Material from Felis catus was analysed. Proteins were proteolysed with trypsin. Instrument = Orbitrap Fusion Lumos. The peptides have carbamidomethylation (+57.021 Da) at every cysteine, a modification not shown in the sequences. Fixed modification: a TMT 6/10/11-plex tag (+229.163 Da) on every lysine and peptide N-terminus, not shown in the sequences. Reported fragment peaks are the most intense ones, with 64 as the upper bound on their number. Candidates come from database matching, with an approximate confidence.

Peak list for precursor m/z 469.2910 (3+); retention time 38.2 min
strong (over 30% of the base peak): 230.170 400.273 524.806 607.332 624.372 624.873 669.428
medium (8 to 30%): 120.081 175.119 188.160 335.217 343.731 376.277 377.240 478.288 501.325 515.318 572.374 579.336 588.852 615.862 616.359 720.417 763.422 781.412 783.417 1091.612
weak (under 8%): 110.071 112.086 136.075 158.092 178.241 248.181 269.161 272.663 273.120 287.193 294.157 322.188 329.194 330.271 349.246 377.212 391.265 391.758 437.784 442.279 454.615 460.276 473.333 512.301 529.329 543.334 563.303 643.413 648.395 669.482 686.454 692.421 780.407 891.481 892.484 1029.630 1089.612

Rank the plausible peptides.
FTELPGRK
Match probability: 99%

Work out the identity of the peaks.
112.086  imm R-NH3
120.081  imm F
230.170  whole tag
335.217  y(4)-NH3 2+
343.731  y(4) 2+
349.246  a(1)
376.277  y(1)
377.240  b(1)
391.758  y(5)-NH3 2+
400.273  y(5) 2+
460.276  b(2)-H2O
478.288  b(2)
515.318  y(7) 2+
572.374  y(3)-NH3
579.336  a(3)
607.332  b(3)
669.428  y(4)-NH3
686.454  y(4)
692.421  a(4)
720.417  b(4)
1029.630  y(7)

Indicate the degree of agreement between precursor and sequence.
Theory gives m/z 469.2904; the error is then +1.2 ppm.

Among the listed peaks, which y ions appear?
y1, y4, y5 and y7.

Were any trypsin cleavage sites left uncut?
Missed after R7; count 1.